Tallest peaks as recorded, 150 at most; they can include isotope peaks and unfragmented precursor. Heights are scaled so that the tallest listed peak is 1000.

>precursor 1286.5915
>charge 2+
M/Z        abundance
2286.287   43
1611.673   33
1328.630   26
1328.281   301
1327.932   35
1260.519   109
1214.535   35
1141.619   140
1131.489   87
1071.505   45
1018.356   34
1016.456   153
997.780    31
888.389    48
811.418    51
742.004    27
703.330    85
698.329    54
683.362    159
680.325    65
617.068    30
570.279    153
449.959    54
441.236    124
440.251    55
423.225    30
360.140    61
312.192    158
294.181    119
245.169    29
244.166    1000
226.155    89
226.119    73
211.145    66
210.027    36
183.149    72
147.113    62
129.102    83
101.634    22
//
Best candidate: GAPLTEELC[+57.0215]VEIEDGANAGSEADPK - 90%
PTMs: carbamidomethylation on C9
Theoretical neutral mass: 2571.1646 Da
Error: +1.5 ppm
Intensity explained: 76%
Bond coverage: 11 of 24
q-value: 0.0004
Source protein: Elongation factor 2 (Tb10.70.2650, Q38BE4)
Residues: 593-617
Species: Trypanosoma brucei
Observed mass: 2571.168 Da
Peak identities: 147.113 y1, 244.166 y2, 703.330 y7, 888.389 y9, 1016.456 y11, 1131.489 y12, 1260.519 y13, 226.119 b3, 440.251 b5, 698.329 b7, 811.418 b8, 129.102 y1-H2O, 226.155 y2-H2O, 680.325 b7-H2O, 183.149 PL-CO internal, 211.145 PL internal, 294.181 PLT-H2O internal, 312.192 PLT internal, 360.140 TEE internal, 441.236 PLTE internal, 570.279 PLTEE internal, 683.362 PLTEEL internal, 245.169 y2 isotope

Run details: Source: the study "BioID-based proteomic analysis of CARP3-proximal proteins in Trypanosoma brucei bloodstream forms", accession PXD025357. The biological material was derived from Trypanosoma brucei. The sample: material: cells; time: bloodstream form. The sample was digested using trypsin. Measurements were performed with Q Exactive as the instrument. Where isotope peaks gave a fragment's charge, it was converted to its singly charged m/z.